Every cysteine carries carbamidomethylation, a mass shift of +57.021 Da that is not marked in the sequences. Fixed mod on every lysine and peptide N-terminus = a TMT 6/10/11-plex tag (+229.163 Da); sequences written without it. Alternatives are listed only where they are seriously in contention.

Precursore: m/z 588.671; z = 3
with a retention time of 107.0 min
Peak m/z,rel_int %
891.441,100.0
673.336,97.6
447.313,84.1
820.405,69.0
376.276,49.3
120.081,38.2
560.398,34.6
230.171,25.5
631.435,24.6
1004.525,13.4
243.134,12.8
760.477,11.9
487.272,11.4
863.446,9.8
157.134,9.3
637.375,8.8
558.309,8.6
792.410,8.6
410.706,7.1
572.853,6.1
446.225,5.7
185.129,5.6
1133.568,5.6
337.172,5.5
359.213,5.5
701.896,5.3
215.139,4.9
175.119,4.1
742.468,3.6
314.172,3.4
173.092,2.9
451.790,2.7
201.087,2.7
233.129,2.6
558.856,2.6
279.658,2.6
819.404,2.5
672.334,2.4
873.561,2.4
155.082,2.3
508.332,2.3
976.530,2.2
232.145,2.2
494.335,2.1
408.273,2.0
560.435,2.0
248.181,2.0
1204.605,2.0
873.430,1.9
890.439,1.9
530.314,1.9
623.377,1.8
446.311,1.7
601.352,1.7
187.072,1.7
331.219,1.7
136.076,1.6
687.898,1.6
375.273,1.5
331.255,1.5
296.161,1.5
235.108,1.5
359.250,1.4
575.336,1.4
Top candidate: EQADFAIEALAK (0.50); or EQADFALEALAK (0.50)
Precursor neutral mass: 1762.991 Da
Peaks accounted for (best match): 891.441 = b6 | 673.336 = b4 | 447.313 = y2 | 820.405 = b5 | 376.276 = y1 | 120.081 = imm(F) | 560.398 = y3 | 230.171 = cleaved tag | 631.435 = y4 | 1004.525 = b7 | 243.134 = internal IE | 760.477 = y5 | 487.272 = b2 | 863.446 = a6 | 157.134 = internal AI-CO | 558.309 = b3 | 792.410 = a5 | 185.129 = internal AI | 1133.568 = b8 | 359.213 = b1 | 215.139 = internal IE-CO | 742.468 = y5-H2O | 314.172 = internal AIE | 173.092 = internal EA-CO | 201.087 = internal EA | 873.561 = y6 | 976.530 = a7 | 1204.605 = b9 | 873.430 = b6-H2O | 530.314 = a3 | 187.072 = internal AD | 331.219 = a1 | 296.161 = internal AIE-H2O | 359.250 = y1-NH3

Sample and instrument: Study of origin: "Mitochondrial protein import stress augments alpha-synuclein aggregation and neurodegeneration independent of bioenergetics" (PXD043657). Source organism: Mus musculus. Conditions of this sample: material: spinal cord, Triton X-100 insoluble fraction; extract: 0.5% Triton X-100 insoluble fraction. Peptides were produced with trypsin as the protease. Data acquired on Orbitrap Fusion Lumos.